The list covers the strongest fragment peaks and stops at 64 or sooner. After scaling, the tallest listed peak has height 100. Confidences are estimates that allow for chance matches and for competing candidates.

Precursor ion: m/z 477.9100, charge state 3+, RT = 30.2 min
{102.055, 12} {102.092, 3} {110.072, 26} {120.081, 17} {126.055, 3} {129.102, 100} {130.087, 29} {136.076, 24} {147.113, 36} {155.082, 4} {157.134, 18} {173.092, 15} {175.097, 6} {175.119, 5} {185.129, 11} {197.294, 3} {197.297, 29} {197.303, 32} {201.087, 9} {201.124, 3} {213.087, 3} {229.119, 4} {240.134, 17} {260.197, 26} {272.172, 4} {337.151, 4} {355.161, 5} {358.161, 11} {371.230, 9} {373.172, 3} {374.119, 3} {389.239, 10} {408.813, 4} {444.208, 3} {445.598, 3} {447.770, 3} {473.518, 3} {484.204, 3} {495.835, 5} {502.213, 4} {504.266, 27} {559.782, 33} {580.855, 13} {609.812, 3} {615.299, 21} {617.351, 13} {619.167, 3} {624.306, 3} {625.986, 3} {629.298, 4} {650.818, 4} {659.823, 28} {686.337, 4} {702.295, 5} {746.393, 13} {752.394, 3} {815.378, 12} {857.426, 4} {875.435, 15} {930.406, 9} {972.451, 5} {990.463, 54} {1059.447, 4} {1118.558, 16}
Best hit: IAEKDEELDQ(+0.98)LK (confidence 0.45); IAEKDEEIDQ(+0.98)LK (confidence 0.45)
The sequence fits with Ile and with Leu.
Neutral mass: 1430.708 Da
Annotation (first sequence): 129.102 -> y1-H2O, 990.463 -> y8, 147.113 -> y1, 559.782 -> y9++, 130.087 -> y1-NH3, 659.823 -> y11++, 504.266 -> y4, 260.197 -> y2, 615.299 -> y10-H2O++, 157.134 -> a2, 1118.558 -> y9, 173.092 -> AE-CO internal, 875.435 -> y7, 746.393 -> y6, 617.351 -> y5, 102.055 -> imm E, 815.378 -> b7, 185.129 -> b2, 358.161 -> ELD internal, 389.239 -> y3, 371.230 -> y3-H2O, 201.087 -> AE internal, 972.451 -> y8-H2O, 355.161 -> EKD-H2O internal, 502.213 -> EKDE internal, 857.426 -> y7-H2O, 229.119 -> LD internal, 650.818 -> y11-H2O++, 686.337 -> b6, 373.172 -> EKD internal, 374.119 -> DEE internal, 201.124 -> LD-CO internal, 444.208 -> AEKD internal, 624.306 -> y10++

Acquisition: Species: Homo sapiens. Conditions of this sample: strain: HEK293; material: cells; fraction: 04. Enzyme: trypsin. Fragmentation mode: HCD.